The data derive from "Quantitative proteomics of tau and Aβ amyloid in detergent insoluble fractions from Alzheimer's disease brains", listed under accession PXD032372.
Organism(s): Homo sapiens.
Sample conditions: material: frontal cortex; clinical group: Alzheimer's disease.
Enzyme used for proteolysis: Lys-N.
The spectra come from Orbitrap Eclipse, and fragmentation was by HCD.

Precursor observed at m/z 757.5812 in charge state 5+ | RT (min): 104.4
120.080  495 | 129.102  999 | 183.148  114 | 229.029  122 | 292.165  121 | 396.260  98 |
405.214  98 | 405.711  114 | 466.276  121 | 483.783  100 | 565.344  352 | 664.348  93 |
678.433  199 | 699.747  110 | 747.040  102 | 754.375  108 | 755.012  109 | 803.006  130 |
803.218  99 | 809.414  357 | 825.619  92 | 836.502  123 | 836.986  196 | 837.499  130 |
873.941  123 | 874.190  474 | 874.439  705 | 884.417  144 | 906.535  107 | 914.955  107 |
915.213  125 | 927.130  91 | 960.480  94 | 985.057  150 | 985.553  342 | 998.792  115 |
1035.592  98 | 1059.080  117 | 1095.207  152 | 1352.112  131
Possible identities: {"KYPLEEFVKENQQEEARC(+57.02)LEEVEDLIVKYR": "weak, 60%"}
Measured neutral mass: 3782.870 Da
Matched peaks:
y3 466.276
y4 565.344
y5 678.433
y6++ 396.260
y7 906.535
y8 1035.592
b2 292.165
imm(F) 120.080